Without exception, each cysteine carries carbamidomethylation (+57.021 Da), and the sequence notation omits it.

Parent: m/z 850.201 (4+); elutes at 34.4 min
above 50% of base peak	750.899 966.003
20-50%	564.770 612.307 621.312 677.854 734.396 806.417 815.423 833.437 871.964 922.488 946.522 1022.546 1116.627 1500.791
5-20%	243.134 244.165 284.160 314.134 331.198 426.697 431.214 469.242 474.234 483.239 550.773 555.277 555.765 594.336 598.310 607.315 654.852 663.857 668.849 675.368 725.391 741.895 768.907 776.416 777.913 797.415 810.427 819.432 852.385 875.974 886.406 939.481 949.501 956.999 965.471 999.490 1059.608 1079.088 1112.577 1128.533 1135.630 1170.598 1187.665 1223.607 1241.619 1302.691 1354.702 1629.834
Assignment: EIDKNDHLYILLSTLEPTDAGILGTTKDSPK
Match probability: 0.99
Theoretical neutral mass: 3396.7664 Da | Bond coverage: 21 of 30 | Protein match: Melanoma-associated antigen D2 (MAGED2, Q9UNF1) | Residues: 338-368 | Taxon: Homo sapiens
Marked peaks: b2 (243.134); y2 (244.165); int PTD (314.134); y3 (331.198); b7++ (426.697); int STLE (431.214); b8-H2O++ (474.234); b8++ (483.239); int PTDAGI (555.277); b9-H2O++ (555.765); b9++ (564.770); y12++ (594.336); b10-H2O++ (612.307); b10++ (621.312); b11-H2O++ (668.849); y6 (675.368); b11++ (677.854); b12-H2O++ (725.391); b12++ (734.396); y15-H2O++ (741.895); y15++ (750.899); b13-H2O++ (768.907); y7 (776.416); b13++ (777.913); y16-H2O++ (806.417); y16++ (815.423); b14-H2O++ (819.432); y8 (833.437); b7 (852.385); y17++ (871.964); b15-H2O++ (875.974); y18++ (922.488); y9 (946.522); b16++ (949.501); y19-H2O++ (956.999); b8 (965.471); y19++ (966.003); y20++ (1022.546); y10 (1059.608); y21++ (1079.088); y11 (1116.627); b9 (1128.533); y22++ (1135.630); y12 (1187.665); b10-H2O (1223.607); b10 (1241.619); y13 (1302.691); b11 (1354.702); y15 (1500.791); y16 (1629.834)

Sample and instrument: The biological material was derived from Homo sapiens. Conditions of this sample: strain: HEK293T; material: cells; treatment: MAGED2 wild type bait; genotype: MAGED2 wild type. The proteins had been digested by trypsin. The peptide ions were fragmented by HCD.